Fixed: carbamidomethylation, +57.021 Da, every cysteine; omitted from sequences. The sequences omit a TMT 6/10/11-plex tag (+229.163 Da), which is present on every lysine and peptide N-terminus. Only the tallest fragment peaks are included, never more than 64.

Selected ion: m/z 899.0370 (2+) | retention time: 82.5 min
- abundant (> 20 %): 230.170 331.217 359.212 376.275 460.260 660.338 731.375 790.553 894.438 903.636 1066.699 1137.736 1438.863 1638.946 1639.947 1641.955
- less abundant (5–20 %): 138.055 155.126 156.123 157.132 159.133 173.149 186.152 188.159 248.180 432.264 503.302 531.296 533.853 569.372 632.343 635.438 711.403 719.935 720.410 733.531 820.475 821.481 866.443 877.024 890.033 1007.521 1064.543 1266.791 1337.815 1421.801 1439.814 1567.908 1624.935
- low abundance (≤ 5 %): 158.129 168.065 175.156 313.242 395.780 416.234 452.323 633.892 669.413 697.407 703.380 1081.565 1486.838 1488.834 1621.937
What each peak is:
  376.275 y1 +K
  733.531 y2 +K
  790.553 y3 +G
  903.636 y4 +L
  1066.699 y5 +Y
  533.853 y5 2+
  1137.736 y6 +A
  569.372 y6 2+
  633.892 y7 2+ +E
  1337.815 y8 +A
  669.413 y8 2+
  1438.863 y9 +T
  719.935 y9 2+
  359.212 b1 +E
  460.260 b2 +T
  531.296 b3 +A
  660.338 b4 +E
  731.375 b5 +A
  894.438 b6 +Y
  1007.521 b7 +L
  1064.543 b8 +G
  1421.801 b9 +K
  711.403 b9 2+
  331.217 a1
  432.264 a2
  503.302 a3
  632.343 a4
  703.380 a5
  866.443 a6
  890.033 prec-H2O 2+
  230.170 cleaved tag
Putative peptide: ETAEAYLGKK
How sure: very strong, 99%
PTMs: only the fixed ones
Molecular formula: C73[13C]12H140N15[15N]3O23
Monoisotopic mass: 1796.0652 Da
Backbone bonds with an ion: 9 of 9
Protein match: Endoplasmic reticulum chaperone BiP (Hspa5, P20029)
Location: 156-165
Organism: Mus musculus
Precursor neutral mass: 1796.059 Da
Order not fixed by the main ion series: none

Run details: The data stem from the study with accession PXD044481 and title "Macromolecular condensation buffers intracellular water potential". The biological source of the sample is Mus musculus. Recorded for this sample: material: primary lung fibroblasts; tmt channels: control, hypoosmotic, hyperosmotic, low temperature, high temperature (duplicates) mixed in one run. Cleavage enzyme: trypsin. Fragmentation: HCD; instrument: Q Exactive.